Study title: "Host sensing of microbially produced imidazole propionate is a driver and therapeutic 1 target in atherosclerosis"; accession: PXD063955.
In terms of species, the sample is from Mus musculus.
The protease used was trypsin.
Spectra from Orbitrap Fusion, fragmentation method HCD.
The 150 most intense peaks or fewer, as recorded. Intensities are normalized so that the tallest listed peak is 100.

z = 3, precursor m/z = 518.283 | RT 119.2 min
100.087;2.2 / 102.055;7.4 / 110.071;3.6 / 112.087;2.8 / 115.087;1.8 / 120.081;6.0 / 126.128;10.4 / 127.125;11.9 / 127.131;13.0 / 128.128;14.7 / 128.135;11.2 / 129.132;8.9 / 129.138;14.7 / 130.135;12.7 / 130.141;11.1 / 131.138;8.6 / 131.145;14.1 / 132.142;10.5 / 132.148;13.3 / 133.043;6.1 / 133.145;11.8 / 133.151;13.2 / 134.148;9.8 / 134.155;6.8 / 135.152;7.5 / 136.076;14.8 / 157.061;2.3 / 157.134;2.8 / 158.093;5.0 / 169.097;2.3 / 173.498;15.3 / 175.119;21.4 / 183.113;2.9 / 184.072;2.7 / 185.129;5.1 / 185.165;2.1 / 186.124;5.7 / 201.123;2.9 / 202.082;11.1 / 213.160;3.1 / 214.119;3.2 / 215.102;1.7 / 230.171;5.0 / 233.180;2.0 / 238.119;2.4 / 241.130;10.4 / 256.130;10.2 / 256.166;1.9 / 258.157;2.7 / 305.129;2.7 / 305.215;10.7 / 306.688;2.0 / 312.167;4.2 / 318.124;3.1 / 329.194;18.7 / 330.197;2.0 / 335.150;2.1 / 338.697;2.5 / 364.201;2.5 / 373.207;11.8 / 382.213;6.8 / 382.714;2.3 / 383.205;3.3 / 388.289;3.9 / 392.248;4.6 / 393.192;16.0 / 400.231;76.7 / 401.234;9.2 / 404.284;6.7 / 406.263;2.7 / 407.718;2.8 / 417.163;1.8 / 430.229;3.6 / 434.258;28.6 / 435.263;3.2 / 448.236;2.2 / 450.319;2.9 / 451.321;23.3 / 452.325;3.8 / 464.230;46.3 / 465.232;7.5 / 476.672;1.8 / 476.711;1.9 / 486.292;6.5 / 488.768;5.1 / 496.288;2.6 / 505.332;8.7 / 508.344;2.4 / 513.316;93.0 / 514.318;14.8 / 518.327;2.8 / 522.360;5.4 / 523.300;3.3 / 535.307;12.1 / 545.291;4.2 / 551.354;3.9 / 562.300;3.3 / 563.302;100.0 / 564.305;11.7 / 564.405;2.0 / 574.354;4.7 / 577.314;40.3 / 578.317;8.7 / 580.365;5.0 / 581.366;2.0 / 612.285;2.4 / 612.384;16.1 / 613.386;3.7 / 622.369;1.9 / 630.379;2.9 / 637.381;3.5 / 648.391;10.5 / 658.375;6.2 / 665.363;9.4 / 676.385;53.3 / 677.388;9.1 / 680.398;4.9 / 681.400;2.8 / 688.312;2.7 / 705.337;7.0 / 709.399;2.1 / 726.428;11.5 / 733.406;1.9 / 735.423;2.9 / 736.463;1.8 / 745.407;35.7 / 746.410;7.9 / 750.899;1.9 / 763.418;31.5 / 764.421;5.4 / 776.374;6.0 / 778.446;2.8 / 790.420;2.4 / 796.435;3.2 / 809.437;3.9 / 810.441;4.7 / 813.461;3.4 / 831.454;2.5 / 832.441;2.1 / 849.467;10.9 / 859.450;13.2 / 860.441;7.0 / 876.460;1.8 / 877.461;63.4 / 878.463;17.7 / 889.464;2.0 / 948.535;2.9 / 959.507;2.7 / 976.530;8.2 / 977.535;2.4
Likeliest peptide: [+304.2071]-EELSNVLAAM[+15.9949]R - confident, 99%
Modified residues: a TMTpro tag on the N-terminus and oxidation on M10
Formula: C59[13C]7H114N16[15N]2O22S
Calculated mass: 1551.8251 Da
Matched intensity: 78%
Source protein: Large ribosomal subunit protein eL36 (Rpl36, P47964)
Residues whose order the peaks leave open: A9-M10
Peak annotations:
- 563.302: b2
- 513.316: y5-CH4SO
- 400.231: y4-CH4SO
- 877.461: b5
- 676.385: b3
- 464.230: y4
- 577.314: y5
- 745.407: b4-H2O
- 763.418: b4
- 434.258: b1
- 175.119: y1
- 329.194: y3-CH4SO
- 878.463: b5 M+1
- 612.384: y6-CH4SO
- 393.192: y3
- 514.318: y5-CH4SO M+1
- 129.138: reporter ion
- 128.128: reporter ion
- 131.145: reporter ion
- 132.148: reporter ion
- 133.151: reporter ion
- 859.450: b5-H2O
- 127.131: reporter ion
- 130.135: reporter ion
- 535.307: a2
- 127.125: reporter ion
- 133.145: reporter ion
- 564.305: b2 M+1
- 726.428: y7-CH4SO
- 128.135: reporter ion
- 202.082: internal SN
- 130.141: reporter ion
- 849.467: a5
- 305.215: cleaved tag
- 648.391: a3
- 132.142: reporter ion
- 126.128: reporter ion
- 134.148: reporter ion
- 401.234: y4-CH4SO M+1
- 677.388: b3 M+1
- 129.132: reporter ion
- 578.317: y5 M+1
- 131.138: reporter ion
- 976.530: b6
- 746.410: b4-H2O M+1
- 135.152: reporter ion
- 465.232: y4 M+1
- 102.055: imm E
- 860.441: b5-NH3
- 134.155: reporter ion
- 658.375: b3-H2O
- 186.124: internal NV-CO
- 764.421: b4 M+1
- 185.129: internal LA
- 158.093: y1-NH3
- 545.291: b2-H2O
- 613.386: y6-CH4SO M+1
- 430.229: y8-H2O++
- 813.461: y8-CH4SO
- 435.263: b1 M+1
- 214.119: internal NV
- 213.160: internal VL
- 735.423: a4
- 183.113: internal LS-H2O
- 948.535: a6
- 201.123: internal LS
- 112.087: imm R-NH3
- 157.134: internal LA-CO
- 184.072: internal SN-H2O
- 959.507: b6-NH3
- 406.263: a1
- 258.157: y2-CH4SO
- 305.129: y2-NH3
- 338.697: y6++
- 977.535: b6 M+1
- 790.420: y7
- 185.165: internal VL-CO
- 330.197: y3-CH4SO M+1
- 256.166: internal LAA